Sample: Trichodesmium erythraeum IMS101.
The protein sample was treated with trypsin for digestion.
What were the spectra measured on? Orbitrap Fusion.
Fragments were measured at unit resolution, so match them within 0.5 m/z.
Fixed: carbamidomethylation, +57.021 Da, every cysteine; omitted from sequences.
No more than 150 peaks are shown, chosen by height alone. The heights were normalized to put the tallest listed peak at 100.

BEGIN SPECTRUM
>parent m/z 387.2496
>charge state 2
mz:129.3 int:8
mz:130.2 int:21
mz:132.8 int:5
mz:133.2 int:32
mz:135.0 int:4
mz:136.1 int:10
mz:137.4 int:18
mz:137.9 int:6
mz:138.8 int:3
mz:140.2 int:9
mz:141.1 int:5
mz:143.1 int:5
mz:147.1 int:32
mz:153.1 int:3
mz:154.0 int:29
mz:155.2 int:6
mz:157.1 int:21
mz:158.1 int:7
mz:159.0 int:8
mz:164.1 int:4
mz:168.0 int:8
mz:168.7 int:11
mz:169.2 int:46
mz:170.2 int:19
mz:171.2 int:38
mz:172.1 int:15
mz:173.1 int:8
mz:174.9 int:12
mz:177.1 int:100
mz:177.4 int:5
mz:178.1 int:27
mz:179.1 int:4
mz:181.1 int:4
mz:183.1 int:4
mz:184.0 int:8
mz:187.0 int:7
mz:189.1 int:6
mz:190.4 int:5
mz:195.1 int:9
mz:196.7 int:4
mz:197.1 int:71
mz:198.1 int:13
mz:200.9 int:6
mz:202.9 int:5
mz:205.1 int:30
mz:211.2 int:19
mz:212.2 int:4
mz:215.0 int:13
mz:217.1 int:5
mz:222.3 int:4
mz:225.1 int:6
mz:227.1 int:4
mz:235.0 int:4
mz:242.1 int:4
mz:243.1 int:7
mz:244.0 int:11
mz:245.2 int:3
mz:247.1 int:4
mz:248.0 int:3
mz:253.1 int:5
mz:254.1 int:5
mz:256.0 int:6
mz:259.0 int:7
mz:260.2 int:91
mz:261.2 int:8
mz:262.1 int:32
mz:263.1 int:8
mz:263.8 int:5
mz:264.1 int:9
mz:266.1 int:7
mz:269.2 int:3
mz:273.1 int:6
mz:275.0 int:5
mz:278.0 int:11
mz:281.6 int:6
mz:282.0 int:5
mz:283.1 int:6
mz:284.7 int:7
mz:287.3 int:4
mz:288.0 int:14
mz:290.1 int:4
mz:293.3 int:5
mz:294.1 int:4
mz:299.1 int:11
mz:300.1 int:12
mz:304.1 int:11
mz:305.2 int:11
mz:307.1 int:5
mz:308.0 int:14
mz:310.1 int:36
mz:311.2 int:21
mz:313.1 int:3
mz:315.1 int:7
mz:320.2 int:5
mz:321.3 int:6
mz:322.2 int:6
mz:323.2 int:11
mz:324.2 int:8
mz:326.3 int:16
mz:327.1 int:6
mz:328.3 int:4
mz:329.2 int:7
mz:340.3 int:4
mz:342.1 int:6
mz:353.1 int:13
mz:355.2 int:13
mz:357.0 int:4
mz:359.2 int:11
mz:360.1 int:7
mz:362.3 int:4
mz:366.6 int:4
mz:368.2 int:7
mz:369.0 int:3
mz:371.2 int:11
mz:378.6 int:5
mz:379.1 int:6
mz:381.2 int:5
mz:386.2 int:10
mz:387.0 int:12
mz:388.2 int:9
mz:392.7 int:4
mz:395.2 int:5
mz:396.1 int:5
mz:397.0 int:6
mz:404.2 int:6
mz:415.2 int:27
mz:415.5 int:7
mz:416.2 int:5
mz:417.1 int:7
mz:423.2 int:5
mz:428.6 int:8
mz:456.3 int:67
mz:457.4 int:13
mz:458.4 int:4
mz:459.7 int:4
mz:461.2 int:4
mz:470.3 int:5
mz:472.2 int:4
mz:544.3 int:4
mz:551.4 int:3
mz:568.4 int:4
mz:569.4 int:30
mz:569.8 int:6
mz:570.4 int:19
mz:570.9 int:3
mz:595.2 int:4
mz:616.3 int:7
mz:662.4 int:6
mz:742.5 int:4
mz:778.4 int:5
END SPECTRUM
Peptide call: GFLPVLK
Match probability: 0.95
Modifications: none
Molecular formula: C39H64N8O8
Calculated mass: 772.4847 Da
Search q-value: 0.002
Species: Trichodesmium erythraeum
Observed mass: 772.485 Da
Fragment assignments: a_2 177.1 | y_2 260.2 | y_4 456.3 | y_1 147.1 | b_2 205.1 | y_5 569.4 | b_4 415.2 | y_4 isotope 457.4 | b_3-H2O 300.1 | y_3 359.2 | a_3 290.1